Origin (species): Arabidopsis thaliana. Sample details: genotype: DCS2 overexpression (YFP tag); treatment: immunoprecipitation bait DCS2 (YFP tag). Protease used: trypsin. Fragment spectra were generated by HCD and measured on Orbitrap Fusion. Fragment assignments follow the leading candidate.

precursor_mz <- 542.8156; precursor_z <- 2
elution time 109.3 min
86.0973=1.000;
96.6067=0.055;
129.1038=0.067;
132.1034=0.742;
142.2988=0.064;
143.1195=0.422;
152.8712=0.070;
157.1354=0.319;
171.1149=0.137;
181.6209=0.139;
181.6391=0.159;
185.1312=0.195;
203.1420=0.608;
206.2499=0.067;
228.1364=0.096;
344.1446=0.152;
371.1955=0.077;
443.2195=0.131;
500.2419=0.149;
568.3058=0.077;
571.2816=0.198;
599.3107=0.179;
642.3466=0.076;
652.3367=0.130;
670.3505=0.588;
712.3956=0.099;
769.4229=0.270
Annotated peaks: y1 +I at 132.1034 | y2 +A at 203.1420 | b2 +AV at 171.1149 | b3 +G at 228.1364 | b6 +VDE at 571.2816 | b7 +V at 670.3505 | b8 +V at 769.4229 | y2-18 at 185.1312 | b7-18 at 652.3367 | a2 at 143.1195 | VGVD internal at 371.1955 | VDEV internal at 443.2195 | immonium L/I at 86.0973
Best match: AVGVDEVVLAI (99%)
Molecular formula: C49H85N11O16
Mass error: -0.9 ppm
Matched intensity: 73%
Bonds covered: 7 of 10
From protein: Mannose-1-phosphate guanylyltransferase 1 (CYT1, O22287)
Location: 43-53
Organism: Arabidopsis thaliana
Cleavage: one end was not made by the enzyme
Order not fixed by the main ion series: A1-V2, V4-E6